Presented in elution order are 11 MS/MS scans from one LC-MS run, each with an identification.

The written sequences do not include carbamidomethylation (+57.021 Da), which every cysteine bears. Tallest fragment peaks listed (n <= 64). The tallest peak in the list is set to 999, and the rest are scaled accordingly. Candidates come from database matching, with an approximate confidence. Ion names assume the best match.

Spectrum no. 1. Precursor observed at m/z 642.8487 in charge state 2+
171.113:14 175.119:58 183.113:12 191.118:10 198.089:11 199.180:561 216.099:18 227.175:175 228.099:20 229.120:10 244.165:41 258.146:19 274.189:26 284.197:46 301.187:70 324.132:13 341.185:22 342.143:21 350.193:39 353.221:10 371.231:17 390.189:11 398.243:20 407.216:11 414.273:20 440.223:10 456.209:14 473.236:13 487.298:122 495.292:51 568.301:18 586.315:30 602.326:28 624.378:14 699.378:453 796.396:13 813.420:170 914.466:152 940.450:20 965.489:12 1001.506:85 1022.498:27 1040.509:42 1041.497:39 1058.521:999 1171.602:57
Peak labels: [(1058.52, "y10"), (199.18, "a2"), (699.38, "y6"), (227.18, "b2"), (813.42, "y7"), (914.47, "y8"), (487.30, "y4"), (1001.51, "y9"), (175.12, "y1"), (1171.60, "y11"), (284.20, "b3"), (1040.51, "y10-18"), (1041.50, "y10-17"), (350.19, "y6(2+)"), (586.32, "b6"), (602.33, "y5"), (274.19, "y2"), (341.19, "y6-18(2+)"), (258.15, "internal-IGS"), (216.10, "internal-TN"), (568.30, "b6-18"), (371.23, "b4"), (171.11, "internal-IG"), (796.40, "y7-17"), (198.09, "internal-TN-18"), (407.22, "y7(2+)"), (353.22, "b4-18")]
Candidates:
1) IIGSTNPDNVVR	99%
Chemical formula: C54H93N17O19
Precursor error: -0.4 ppm
Source protein: Small ribosomal subunit protein uS5 (rpsE, O67563)
Measured neutral mass: 1283.683 Da

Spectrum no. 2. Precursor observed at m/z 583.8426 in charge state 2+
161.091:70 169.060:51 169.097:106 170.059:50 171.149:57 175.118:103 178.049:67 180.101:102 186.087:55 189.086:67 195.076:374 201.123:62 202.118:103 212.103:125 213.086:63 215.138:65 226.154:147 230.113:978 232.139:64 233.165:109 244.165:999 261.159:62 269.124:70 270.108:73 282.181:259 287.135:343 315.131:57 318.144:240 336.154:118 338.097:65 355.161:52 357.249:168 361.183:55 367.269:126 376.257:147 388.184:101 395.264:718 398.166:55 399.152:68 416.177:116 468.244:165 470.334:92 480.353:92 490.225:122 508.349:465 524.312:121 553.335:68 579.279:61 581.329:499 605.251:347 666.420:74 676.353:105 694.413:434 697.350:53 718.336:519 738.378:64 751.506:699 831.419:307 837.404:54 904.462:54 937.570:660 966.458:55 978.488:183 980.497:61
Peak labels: [(244.17, "y2"), (230.11, "b2"), (395.26, "internal-PAIL"), (751.51, "y7"), (937.57, "y9"), (508.35, "internal-PAILI"), (287.14, "b3"), (282.18, "internal-PAI"), (357.25, "y3"), (226.15, "y2-18"), (376.26, "y7(2+)"), (212.10, "b2-18"), (524.31, "y10-18(2+)"), (416.18, "b4"), (169.10, "internal-PA"), (202.12, "a2"), (388.18, "a4"), (470.33, "y4"), (270.11, "b3-17"), (269.12, "b3-18"), (399.15, "b4-17"), (213.09, "b2-17"), (315.13, "internal-QGE"), (186.09, "internal-QG"), (398.17, "b4-18"), (697.35, "b7"), (355.16, "internal-GEPA")]
Candidates:
1) TQGEPAILIPK	99%
Chemical formula: C53H91N13O16
Precursor error: -0.0 ppm
Source protein: Cation efflux system (CzcB-like) (czcB3, O66769)
Measured neutral mass: 1165.671 Da
Likely co-fragmented peptide: STFLIDEEGR/2 at m/z 583.79, with y1 175.12, b2 189.09, y2 232.14, b3 336.15, y3 361.18, y4 490.23, y5 605.25, y6 718.34, y7 831.42, y8 978.49

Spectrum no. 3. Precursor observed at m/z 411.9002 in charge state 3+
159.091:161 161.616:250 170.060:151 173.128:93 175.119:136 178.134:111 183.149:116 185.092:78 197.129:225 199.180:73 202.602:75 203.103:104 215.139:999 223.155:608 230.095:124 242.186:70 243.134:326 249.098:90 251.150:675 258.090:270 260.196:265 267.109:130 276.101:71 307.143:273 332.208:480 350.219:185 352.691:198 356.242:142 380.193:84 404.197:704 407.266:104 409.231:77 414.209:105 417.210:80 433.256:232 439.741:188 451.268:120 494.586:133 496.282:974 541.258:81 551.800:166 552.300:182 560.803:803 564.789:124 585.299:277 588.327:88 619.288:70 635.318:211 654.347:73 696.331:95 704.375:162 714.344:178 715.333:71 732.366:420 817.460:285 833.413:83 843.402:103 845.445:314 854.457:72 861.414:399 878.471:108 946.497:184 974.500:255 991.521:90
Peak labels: [(215.14, "a2"), (496.28, "y8(2+)"), (560.80, "y9(2+)"), (243.13, "b2"), (260.20, "y2"), (974.50, "b8"), (439.74, "y7(2+)"), (946.50, "a8"), (552.30, "y9-18(2+)+i"), (551.80, "y9-18(2+)"), (878.47, "y7"), (407.27, "y3"), (242.19, "y2-18")]
Candidates:
1) LELGREEFLK	98%
Chemical formula: C56H92N14O17
Precursor error: +1.8 ppm
Source protein: Valine--tRNA ligase (valS, O67411)
Measured neutral mass: 1232.679 Da
Likely co-fragmented peptide: HIVTTEIEHHSILHPCK/5 at m/z 411.02, with b2 251.15, y2 307.14, b3 350.22, y3 404.20, b4 451.27, y4 541.26, y7 854.46

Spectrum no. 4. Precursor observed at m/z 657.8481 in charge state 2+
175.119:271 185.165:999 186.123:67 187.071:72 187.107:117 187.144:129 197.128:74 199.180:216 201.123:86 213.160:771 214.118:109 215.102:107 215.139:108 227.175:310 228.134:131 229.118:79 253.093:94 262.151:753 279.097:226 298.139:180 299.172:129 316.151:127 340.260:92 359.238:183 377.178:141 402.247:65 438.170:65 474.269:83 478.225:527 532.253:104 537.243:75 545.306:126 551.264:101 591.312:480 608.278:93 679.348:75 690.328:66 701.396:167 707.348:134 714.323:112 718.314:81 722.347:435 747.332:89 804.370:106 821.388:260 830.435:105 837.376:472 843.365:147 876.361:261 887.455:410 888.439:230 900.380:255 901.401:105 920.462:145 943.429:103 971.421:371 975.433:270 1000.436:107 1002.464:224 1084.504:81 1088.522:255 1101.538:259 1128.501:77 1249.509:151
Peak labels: [(227.18, "b2"), (175.12, "y1"), (975.43, "y8"), (876.36, "y7"), (1088.52, "y9"), (199.18, "a2"), (340.26, "b3"), (747.33, "y6"), (402.25, "y3")]
Candidates:
1) ILLVEDDDNLR	90%
Chemical formula: C56H95N15O21
Precursor error: -0.8 ppm
Source protein: Transcriptional regulator (NtrC family) (ntrC3, O66596)
Measured neutral mass: 1313.682 Da

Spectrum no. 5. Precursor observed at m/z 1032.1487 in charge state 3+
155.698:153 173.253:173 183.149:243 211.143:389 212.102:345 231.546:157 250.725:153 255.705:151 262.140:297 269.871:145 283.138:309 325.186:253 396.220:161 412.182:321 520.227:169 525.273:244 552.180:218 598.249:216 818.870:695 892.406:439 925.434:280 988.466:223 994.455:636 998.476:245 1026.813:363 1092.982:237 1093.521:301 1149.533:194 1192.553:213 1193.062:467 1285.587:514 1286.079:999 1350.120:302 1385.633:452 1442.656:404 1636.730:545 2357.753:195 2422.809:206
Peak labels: [(1286.08, "y22(2+)+i"), (818.87, "y13(2+)"), (994.46, "y26(3+)"), (1636.73, "y13"), (1285.59, "y22(2+)"), (1193.06, "y20(2+)+i"), (1385.63, "y24(2+)"), (892.41, "y14(2+)"), (1442.66, "y25(2+)"), (211.14, "b2"), (212.10, "internal-PN"), (412.18, "internal-PNAE"), (283.14, "internal-PNA"), (1350.12, "y23(2+)"), (262.14, "y2"), (325.19, "b3"), (998.48, "b10"), (525.27, "b5"), (183.15, "a2"), (598.25, "internal-PNAEGE"), (1192.55, "y20(2+)"), (520.23, "y4"), (396.22, "b4")]
Candidates:
1) LPNAEGESISLAEFPQKNEDEIYEEDK	90%
Chemical formula: C134H204N32O52
Precursor error: -1.9 ppm
Source protein: Valine--tRNA ligase (valS, O67411)
Measured neutral mass: 3093.424 Da

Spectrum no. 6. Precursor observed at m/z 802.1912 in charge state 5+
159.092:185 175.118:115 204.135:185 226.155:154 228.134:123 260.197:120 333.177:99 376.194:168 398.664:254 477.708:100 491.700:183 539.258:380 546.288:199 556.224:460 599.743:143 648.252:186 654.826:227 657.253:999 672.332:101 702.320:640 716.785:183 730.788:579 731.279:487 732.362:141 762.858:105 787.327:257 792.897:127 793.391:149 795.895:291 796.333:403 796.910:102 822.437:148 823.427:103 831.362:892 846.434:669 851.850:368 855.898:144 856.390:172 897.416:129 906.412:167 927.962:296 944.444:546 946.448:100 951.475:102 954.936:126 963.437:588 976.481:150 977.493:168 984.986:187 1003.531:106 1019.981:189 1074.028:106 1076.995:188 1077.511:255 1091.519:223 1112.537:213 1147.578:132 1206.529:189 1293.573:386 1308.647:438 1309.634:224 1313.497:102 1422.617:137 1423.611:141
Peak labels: [(846.43, "y15(2+)"), (963.44, "b17(2+)"), (1308.65, "y11"), (927.96, "y16(2+)"), (654.83, "y11(2+)"), (1112.54, "b10"), (546.29, "y5"), (1019.98, "b18(2+)"), (1077.00, "b19(2+)"), (984.99, "y17(2+)"), (204.14, "y2"), (159.09, "imm(W)"), (906.41, "b16(2+)"), (976.48, "y17-17(2+)"), (822.44, "y7"), (855.90, "b15(2+)"), (897.42, "b16-18(2+)"), (954.94, "b17-17(2+)"), (762.86, "b13(2+)"), (951.48, "y8"), (333.18, "y3")]
Candidates:
1) YSVGDDKPLHPWEGETNLNYTGPKPPYEYLNVEGK	90%
Chemical formula: C183H264N44O58
Precursor error: +3.4 ppm
Source protein: Hydrogenase large subunit (mbhL2, O67092)
Measured neutral mass: 4005.920 Da

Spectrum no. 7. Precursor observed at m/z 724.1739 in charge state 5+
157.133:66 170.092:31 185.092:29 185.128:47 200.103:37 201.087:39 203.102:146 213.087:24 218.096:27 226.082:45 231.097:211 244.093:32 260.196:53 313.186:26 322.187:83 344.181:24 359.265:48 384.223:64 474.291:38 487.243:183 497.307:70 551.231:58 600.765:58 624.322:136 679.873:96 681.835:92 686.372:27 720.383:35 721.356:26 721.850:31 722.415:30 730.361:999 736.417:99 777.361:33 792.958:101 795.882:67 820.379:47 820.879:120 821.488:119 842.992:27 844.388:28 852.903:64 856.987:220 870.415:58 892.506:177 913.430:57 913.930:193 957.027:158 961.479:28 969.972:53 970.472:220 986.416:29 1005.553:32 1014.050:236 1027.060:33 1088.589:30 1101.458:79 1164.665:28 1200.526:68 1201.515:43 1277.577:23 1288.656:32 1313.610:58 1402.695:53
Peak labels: [(730.36, "y13(2+)"), (1014.05, "b20(2+)"), (856.99, "b17(2+)"), (487.24, "y13(3+)"), (892.51, "b18(2+)"), (957.03, "b19(2+)"), (624.32, "y11(2+)"), (792.96, "b15(2+)"), (736.42, "b14(2+)"), (679.87, "b13(2+)"), (681.84, "y12(2+)"), (497.31, "b5"), (795.88, "y14(2+)"), (157.13, "a2"), (852.90, "y15(2+)"), (384.22, "b4"), (260.20, "y2"), (359.27, "y3"), (185.13, "b2"), (226.08, "internal-EN-18"), (201.09, "internal-AE"), (474.29, "y4"), (200.10, "internal-AQ"), (244.09, "internal-EN"), (721.85, "y13-17(2+)"), (185.09, "internal-PD-28"), (1164.67, "b11"), (844.39, "y15-17(2+)"), (686.37, "y6"), (721.36, "y13-18(2+)"), (313.19, "internal-IAQ"), (213.09, "internal-PD")]
Candidates:
1) AIAQLKPDVEVHGLIGAAENMPDGNAYRPDDVIK	98%
Chemical formula: C158H254N44O51S
Precursor error: -0.7 ppm
Source protein: Probable cytosol aminopeptidase (pepA, O67868)
Measured neutral mass: 3615.833 Da

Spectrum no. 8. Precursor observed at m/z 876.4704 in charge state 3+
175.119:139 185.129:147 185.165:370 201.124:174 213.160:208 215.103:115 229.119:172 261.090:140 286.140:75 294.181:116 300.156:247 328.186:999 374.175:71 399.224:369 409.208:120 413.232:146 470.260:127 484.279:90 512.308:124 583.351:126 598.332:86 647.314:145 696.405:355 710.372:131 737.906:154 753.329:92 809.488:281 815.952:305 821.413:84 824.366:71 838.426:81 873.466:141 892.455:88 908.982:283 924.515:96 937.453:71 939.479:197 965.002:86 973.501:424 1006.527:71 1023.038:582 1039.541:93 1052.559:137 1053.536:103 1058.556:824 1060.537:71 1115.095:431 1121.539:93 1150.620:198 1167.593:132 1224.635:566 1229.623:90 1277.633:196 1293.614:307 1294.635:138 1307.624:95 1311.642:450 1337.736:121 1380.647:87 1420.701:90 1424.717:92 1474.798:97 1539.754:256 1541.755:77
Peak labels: [(328.19, "b3"), (1058.56, "y20(2+)"), (1023.04, "y19(2+)"), (1115.10, "y21(2+)"), (973.50, "y18(2+)"), (399.22, "b4"), (696.41, "y6"), (815.95, "y15(2+)"), (908.98, "y17(2+)"), (809.49, "y7"), (300.16, "internal-DLA"), (1150.62, "y22(2+)"), (201.12, "internal-DL-28"), (229.12, "internal-DL"), (737.91, "y13(2+)"), (185.13, "internal-LA"), (873.47, "y16(2+)"), (175.12, "y1"), (583.35, "b6"), (512.31, "b5"), (1337.74, "y12"), (215.10, "b2"), (1474.80, "y13"), (924.52, "y8"), (1039.54, "y9"), (1006.53, "b20-17(2+)")]
Candidates:
1) VDLALAVEADGVHIGKDDLPPEVVR	99%
Chemical formula: C116H191N31O38
Precursor error: -2.8 ppm
Source protein: Thiamine-phosphate synthase 1 (thiE1, O66833)
Measured neutral mass: 2626.389 Da

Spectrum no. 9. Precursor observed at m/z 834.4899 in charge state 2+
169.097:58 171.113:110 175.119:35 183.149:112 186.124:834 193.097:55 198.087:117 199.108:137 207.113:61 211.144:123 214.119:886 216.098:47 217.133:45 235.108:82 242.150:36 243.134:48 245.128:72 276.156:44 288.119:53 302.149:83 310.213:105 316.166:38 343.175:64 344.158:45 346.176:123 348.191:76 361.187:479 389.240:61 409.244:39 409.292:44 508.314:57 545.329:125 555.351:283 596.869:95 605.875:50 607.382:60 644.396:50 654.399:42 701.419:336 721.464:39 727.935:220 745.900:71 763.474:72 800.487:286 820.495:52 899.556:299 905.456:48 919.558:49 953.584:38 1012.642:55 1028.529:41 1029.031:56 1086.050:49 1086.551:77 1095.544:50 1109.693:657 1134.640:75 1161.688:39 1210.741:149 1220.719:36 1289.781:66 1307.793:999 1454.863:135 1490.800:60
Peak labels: [(1307.79, "y13"), (214.12, "b2"), (186.12, "a2"), (1109.69, "y11"), (361.19, "b3"), (701.42, "y7"), (899.56, "y9"), (800.49, "y8"), (555.35, "y11(2+)"), (727.94, "y14(2+)"), (1210.74, "y12"), (199.11, "internal-PT"), (1454.86, "y14"), (545.33, "y5"), (346.18, "internal-FPT"), (211.14, "internal-PI"), (183.15, "internal-PI-28"), (171.11, "internal-PT-28"), (310.21, "internal-PIV"), (596.87, "y12-18(2+)"), (245.13, "internal-FP"), (1289.78, "y13-18"), (343.18, "b3-18"), (389.24, "y3"), (607.38, "internal-PTPIVV"), (508.31, "internal-PTPIV"), (1012.64, "y10"), (605.88, "y12(2+)"), (644.40, "y6"), (243.13, "internal-LE"), (217.13, "internal-FP-28"), (344.16, "b3-17"), (276.16, "y2"), (654.40, "y13(2+)"), (409.24, "internal-PTPI")]
Candidates:
1) NVFPTPIVVGVGVLEK	99%
Chemical formula: C79H130N18O21
Precursor error: -0.3 ppm
Source protein: Phosphoribosylformylglycinamidine synthase subunit PurL (purL, O67691)
Measured neutral mass: 1666.965 Da

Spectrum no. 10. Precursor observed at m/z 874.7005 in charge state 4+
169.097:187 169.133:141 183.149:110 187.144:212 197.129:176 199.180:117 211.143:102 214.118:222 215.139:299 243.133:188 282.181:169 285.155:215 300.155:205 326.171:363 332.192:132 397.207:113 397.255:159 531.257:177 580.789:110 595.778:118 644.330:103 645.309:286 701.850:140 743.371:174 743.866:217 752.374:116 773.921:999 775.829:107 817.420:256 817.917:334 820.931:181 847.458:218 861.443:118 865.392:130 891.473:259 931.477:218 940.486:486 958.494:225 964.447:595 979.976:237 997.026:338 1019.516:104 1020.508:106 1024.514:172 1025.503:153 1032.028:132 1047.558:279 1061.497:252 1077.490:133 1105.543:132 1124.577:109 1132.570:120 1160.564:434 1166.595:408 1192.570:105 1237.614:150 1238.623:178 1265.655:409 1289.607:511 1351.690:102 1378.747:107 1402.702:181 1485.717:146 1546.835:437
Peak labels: [(773.92, "y13(2+)"), (964.45, "b9"), (1289.61, "b12"), (940.49, "y16(2+)"), (1546.84, "y13"), (1160.56, "b11"), (1265.66, "y10"), (1166.60, "y9"), (326.17, "internal-EPV"), (997.03, "y17(2+)"), (215.14, "internal-LT"), (645.31, "b12(2+)"), (1047.56, "y18(2+)"), (891.47, "y7"), (1061.50, "b10"), (214.12, "b2"), (847.46, "y14(2+)"), (931.48, "y16-18(2+)"), (743.87, "b14-17(2+)"), (285.16, "b3"), (187.14, "internal-LT-28"), (300.16, "internal-LEG"), (243.13, "internal-EL"), (169.10, "internal-PA"), (1402.70, "b13"), (531.26, "b10(2+)"), (197.13, "internal-PV"), (743.37, "b14-18(2+)"), (282.18, "internal-PAI"), (397.26, "y3"), (169.13, "internal-PV-28"), (701.85, "b13(2+)"), (1132.57, "a11"), (752.37, "b14(2+)"), (580.79, "b11(2+)"), (1378.75, "y11"), (1019.52, "y8")]
Candidates:
1) VNALNEHGEPVELTLEGFPAIVFQHELDHLK	99%
Chemical formula: C159H243N41O48
Precursor error: -3.0 ppm
Source protein: Peptide deformylase (def, O66847)
Measured neutral mass: 3494.773 Da

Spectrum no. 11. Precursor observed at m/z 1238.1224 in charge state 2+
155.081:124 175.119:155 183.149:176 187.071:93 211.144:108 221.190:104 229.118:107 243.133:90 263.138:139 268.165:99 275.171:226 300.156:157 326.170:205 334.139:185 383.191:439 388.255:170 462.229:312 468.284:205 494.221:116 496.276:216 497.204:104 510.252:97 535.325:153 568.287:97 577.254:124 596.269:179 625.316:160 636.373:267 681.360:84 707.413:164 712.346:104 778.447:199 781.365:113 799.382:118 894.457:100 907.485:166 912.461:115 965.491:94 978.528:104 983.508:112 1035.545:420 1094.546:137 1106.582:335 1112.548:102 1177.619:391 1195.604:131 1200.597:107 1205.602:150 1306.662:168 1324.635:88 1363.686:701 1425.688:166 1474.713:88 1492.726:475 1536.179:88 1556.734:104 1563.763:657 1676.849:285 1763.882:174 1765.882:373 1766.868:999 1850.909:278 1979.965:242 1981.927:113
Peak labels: [(1363.69, "y15"), (1563.76, "y17"), (1492.73, "y16"), (383.19, "b4"), (1035.55, "y11"), (1177.62, "y13"), (1106.58, "y12"), (1676.85, "y18"), (1850.91, "y20"), (636.37, "y6"), (1979.97, "y21"), (275.17, "y3"), (496.28, "b5"), (468.28, "a5"), (326.17, "internal-PID"), (778.45, "y8"), (183.15, "internal-PI-28"), (1763.88, "y19"), (388.26, "y4"), (1306.66, "y14"), (907.49, "y9"), (707.41, "y7"), (625.32, "b6"), (535.33, "y5"), (1094.55, "b11-18"), (155.08, "b2"), (799.38, "b8"), (912.46, "b9"), (781.37, "b8-18"), (983.51, "b10"), (211.14, "internal-PI"), (1200.60, "y25-18(2+)"), (229.12, "internal-ID"), (978.53, "y10"), (712.35, "b7"), (1112.55, "b11"), (894.46, "b9-18"), (268.17, "b3"), (965.49, "b10-18"), (187.07, "internal-EG"), (243.13, "internal-IE"), (1474.71, "y16-18")]
Candidates:
1) GPIDIESSLAEGEAAGAEAATFLGAK	90%
Chemical formula: C107H171N27O40
Precursor error: +5.1 ppm
Source protein: Heterodisulfide reductase subunit A (hdrA, O66715)
Measured neutral mass: 2474.230 Da

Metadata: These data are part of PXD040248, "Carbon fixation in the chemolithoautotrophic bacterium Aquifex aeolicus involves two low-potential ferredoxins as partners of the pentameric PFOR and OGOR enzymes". Taxon: Aquifex aeolicus. Cells lysed, total soluble and membrane proteins solubilised in 5% SDS, trypsin digested on S-Trap micro columns; nano-LC C18 (EASY-spray) on Q Exactive Plus, top-10 data-dependent acquisition, Proteome Discoverer/Sequest search. Cleavage enzyme: trypsin. How were the ions fragmented? By HCD.